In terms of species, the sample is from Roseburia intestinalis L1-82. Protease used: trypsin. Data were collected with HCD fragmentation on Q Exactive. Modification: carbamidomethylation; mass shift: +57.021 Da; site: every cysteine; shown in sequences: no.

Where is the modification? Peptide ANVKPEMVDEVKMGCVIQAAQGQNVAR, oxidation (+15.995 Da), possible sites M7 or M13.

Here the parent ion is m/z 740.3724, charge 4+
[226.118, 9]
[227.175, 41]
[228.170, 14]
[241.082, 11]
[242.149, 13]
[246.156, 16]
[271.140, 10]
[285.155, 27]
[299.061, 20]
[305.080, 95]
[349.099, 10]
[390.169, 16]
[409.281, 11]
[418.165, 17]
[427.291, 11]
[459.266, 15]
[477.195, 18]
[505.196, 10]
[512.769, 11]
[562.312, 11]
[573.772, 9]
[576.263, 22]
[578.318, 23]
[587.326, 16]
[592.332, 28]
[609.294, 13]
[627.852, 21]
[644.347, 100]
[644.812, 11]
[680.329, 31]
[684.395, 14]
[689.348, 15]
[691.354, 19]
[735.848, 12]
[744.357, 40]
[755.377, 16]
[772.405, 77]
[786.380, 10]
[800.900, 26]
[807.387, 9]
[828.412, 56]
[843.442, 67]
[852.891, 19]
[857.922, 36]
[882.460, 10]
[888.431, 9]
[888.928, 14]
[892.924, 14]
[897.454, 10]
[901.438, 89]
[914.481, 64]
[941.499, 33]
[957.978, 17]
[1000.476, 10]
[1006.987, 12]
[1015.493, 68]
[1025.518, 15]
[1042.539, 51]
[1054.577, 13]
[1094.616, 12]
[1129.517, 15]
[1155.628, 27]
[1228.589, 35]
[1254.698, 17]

b9 at 1000.476, b10 at 1129.517 and b11 at 1228.589 will fit M7 but will not fit M13. The location is M7: ANVKPEM[Oxidation]VDEVKMGCVIQAAQGQNVAR.

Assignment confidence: 99%
Peak identities: [(228.170, "VK internal"), (242.149, "IQ internal"), (246.156, "y2"), (271.140, "QAA internal"), (285.155, "b3"), (349.099, "MGC internal"), (459.266, "y4"), (477.195, "KMGC internal"), (578.318, "y11++"), (587.326, "y5"), (627.852, "y12++"), (644.347, "y6"), (735.848, "b13-NH3++"), (755.377, "y7-NH3"), (772.405, "y7"), (786.380, "b7"), (843.442, "y8"), (852.891, "b15++"), (897.454, "y9-NH3"), (914.481, "y9"), (1000.476, "b9"), (1025.518, "y10-NH3"), (1042.539, "y10"), (1129.517, "b10"), (1155.628, "y11"), (1228.589, "b11"), (1254.698, "y12")]
Probably co-isolated: ILVTLLHEMQKR (2+), giving b2 227.175, b4 427.291, y4 562.312, y5 691.354, y6 828.412, y7 941.499, y8 1054.577